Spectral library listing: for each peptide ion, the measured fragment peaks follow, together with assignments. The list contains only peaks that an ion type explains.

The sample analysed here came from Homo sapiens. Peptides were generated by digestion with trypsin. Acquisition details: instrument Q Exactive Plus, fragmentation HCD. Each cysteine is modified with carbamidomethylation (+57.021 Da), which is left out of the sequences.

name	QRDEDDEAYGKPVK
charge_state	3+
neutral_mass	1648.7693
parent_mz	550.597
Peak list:
102.06 / 0.44 imm E
129.10 / 0.69 y1-18
130.09 / 0.28 y1-17
136.08 / 1.00 imm Y
147.11 / 0.41 y1
169.13 / 0.17 PV-28 internal
186.12 / 0.32 GK internal
197.13 / 0.19 PV internal
245.08 / 0.12 DE internal
246.18 / 0.08 y2
325.22 / 0.14 y3-18
343.23 / 0.95 y3
346.21 / 0.23 y6^2+
349.19 / 0.09 YGK internal
371.14 / 0.21 b6-18^2+
380.15 / 0.12 b6^2+
381.73 / 0.08 y7^2+
382.24 / 0.08 GKPV internal
435.66 / 0.08 b7-18^2+
444.67 / 0.09 b7^2+
471.33 / 0.09 y4
528.35 / 0.63 y5
529.23 / 0.08 b4
627.24 / 0.15 b5-17
644.26 / 0.28 b5
691.41 / 0.64 y6
741.28 / 0.18 b6-18
742.26 / 0.26 b6-17
759.29 / 0.91 b6
762.45 / 0.31 y7
870.32 / 0.09 b7-18
871.31 / 0.12 b7-17
888.33 / 0.61 b7
931.37 / 0.11 a8
941.36 / 0.09 b8-18
959.37 / 0.36 b8
//
P(correct): 99%

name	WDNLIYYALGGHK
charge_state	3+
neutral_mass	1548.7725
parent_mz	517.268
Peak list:
110.07 / 0.12 imm H
129.10 / 0.05 y1-18
136.08 / 1.00 imm Y
147.11 / 0.04 y1
159.09 / 0.28 imm W
200.14 / 0.06 NL-28 internal
228.13 / 0.04 NL internal
230.08 / 0.12 DN internal
252.11 / 0.07 GGH internal
266.16 / 0.06 y2-18
284.17 / 0.09 y2
302.11 / 0.05 b2
343.16 / 0.10 DNL internal
365.19 / 0.04 LGGH internal
380.20 / 0.04 y4-18
398.21 / 0.22 y4
399.13 / 0.08 b3-17
416.16 / 0.09 b3
501.24 / 0.05 a4
511.30 / 0.21 y5
512.21 / 0.17 b4-17
529.24 / 0.07 b4
582.34 / 0.27 y6
625.30 / 0.09 b5-17
745.40 / 0.21 y7
788.36 / 0.04 b6-17
908.46 / 0.19 y8
1021.55 / 0.04 y9
//
P(correct): 90%